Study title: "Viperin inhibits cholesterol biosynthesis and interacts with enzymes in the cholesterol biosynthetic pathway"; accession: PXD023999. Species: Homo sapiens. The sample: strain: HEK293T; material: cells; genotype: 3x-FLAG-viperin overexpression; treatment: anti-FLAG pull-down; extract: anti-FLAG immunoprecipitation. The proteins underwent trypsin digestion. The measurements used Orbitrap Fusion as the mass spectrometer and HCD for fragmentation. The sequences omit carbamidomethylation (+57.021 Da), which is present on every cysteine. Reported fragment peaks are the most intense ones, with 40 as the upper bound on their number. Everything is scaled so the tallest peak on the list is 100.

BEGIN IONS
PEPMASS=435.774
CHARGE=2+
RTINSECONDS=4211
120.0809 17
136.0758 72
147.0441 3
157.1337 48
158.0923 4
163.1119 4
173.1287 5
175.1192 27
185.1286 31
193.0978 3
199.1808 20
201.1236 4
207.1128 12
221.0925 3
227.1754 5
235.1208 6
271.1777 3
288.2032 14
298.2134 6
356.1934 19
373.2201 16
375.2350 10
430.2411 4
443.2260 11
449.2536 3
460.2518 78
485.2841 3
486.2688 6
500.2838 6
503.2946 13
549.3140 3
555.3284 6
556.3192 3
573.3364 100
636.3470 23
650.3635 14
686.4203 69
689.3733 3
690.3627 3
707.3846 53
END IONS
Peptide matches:
- ALIISPTR, probability 0.50
- ALILSPTR, probability 0.50
Mass alone cannot separate the I and L versions.
Fragment ions for the first candidate:
  175.12 y1 +R
  373.22 y3 +PT
  460.25 y4 +S
  573.34 y5 +I
  686.42 y6 +I
  185.13 b2 +AL
  298.21 b3 +I
  158.09 y1-NH3
  356.19 y3-NH3
  443.23 y4-NH3
  555.33 y5-H2O
  157.13 a2
  173.13 internal-IS-CO
  199.18 internal-LI-CO
  201.12 internal-IS
  227.18 internal-LI
Likely also present: YGFQSLR, charge 2, m/z 435.73; its peaks: b2 221.09, y2 288.20, y3 375.24, y4 503.29, y5 650.36, y6 707.38